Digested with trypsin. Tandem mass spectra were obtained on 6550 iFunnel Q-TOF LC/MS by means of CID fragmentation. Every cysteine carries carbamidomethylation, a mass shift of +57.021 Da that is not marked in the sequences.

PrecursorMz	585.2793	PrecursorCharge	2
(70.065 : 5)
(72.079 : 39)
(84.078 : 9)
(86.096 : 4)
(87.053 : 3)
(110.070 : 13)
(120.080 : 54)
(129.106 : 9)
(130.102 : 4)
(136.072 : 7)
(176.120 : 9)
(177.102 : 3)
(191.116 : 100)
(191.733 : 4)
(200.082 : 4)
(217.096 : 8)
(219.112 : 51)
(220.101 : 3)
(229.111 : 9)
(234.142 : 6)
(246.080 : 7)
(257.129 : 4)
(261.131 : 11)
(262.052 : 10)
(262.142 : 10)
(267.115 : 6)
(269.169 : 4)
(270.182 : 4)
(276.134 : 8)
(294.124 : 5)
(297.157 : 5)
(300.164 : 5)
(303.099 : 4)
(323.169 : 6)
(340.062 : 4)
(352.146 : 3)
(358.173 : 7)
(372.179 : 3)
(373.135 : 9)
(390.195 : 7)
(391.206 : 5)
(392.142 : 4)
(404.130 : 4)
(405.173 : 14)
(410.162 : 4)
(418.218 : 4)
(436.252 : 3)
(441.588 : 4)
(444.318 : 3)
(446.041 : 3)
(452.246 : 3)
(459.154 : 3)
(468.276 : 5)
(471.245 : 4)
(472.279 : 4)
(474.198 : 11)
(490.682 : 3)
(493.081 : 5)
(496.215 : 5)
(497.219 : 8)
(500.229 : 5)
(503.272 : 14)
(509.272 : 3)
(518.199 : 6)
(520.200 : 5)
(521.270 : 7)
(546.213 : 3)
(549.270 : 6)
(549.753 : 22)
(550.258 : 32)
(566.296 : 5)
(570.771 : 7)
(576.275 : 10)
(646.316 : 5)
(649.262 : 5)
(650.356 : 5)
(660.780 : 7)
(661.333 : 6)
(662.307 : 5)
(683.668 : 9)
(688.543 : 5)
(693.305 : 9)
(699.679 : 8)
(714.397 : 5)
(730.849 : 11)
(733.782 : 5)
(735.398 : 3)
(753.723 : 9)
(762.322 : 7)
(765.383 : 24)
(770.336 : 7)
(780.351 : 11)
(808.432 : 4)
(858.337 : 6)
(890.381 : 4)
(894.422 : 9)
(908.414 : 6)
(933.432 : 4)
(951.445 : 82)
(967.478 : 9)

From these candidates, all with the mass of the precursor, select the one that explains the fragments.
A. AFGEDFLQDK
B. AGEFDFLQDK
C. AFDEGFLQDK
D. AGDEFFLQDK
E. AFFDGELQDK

A. Looking at matched b and y ions, we get 14 for A, 10 for B, 10 for C, 9 for D and 8 for E.

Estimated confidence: 99%
Identified fragments: imm. L/I at 86.096; imm. F at 120.080; a2 at 191.116; b2 at 219.112; y2 at 262.142; b3 at 276.134; y3 at 390.195; internal-EDF at 392.142; b4 at 405.173; y4 at 503.272; b5 at 520.200; y9 2+ at 549.753; parent-H2O 2+ at 576.275; b6-H2O at 649.262; y5 at 650.356; y6 at 765.383; b7 at 780.351; y7 at 894.422; b8 at 908.414; y8-H2O at 933.432; y8 at 951.445